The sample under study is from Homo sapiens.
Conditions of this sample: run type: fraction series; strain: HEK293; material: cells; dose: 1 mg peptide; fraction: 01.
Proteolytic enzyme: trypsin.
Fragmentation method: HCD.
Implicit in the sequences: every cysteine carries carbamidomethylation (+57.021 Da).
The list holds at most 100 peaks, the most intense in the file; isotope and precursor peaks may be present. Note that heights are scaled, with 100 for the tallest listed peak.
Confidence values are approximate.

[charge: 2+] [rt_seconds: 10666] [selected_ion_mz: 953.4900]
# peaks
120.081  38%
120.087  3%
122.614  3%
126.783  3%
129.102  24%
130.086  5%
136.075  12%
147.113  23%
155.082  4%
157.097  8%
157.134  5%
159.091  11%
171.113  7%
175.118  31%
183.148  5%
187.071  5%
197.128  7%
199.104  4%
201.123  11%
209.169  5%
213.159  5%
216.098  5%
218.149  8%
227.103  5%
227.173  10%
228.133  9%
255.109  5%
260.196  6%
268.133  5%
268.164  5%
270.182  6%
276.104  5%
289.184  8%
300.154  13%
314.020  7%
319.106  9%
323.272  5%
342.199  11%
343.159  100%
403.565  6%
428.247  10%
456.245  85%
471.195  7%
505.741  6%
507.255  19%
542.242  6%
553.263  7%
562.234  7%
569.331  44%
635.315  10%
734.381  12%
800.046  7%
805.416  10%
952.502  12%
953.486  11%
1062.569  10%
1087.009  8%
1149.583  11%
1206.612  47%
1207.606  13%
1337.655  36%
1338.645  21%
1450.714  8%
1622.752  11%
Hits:
  [+43.0058]-ALDLLMGSNTIVQSMAAK 0.99
Modified residues: carbamylation on the N-terminus
Molecular formula: C80H140N22O27S2
Monoisotopic mass: 1904.9700 Da
Explained intensity: 62%
Bonds covered: 13 of 17
Protein: 2-amino-3-ketobutyrate coenzyme A ligase, mitochondrial (GCAT, O75600)
Peaks accounted for:
mz,ion
147.113,y(1)
218.149,y(2)
289.184,y(3)
507.255,y(5)
635.315,y(6)
734.381,y(7)
1062.569,y(10)
1149.583,y(11)
1206.612,y(12)
1337.655,y(13)
1450.714,y(14)
228.133,b(2)
343.159,b(3)
456.245,b(4)
569.331,b(5)
129.102,y(1)-H2O
130.086,y(1)-NH3
201.123,y(2)-NH3
428.247,a(4)
953.486,p++
213.159,internal-IV
216.098,internal-NT
227.173,internal-LL
342.199,internal-LDL
1207.606,y(12) isotope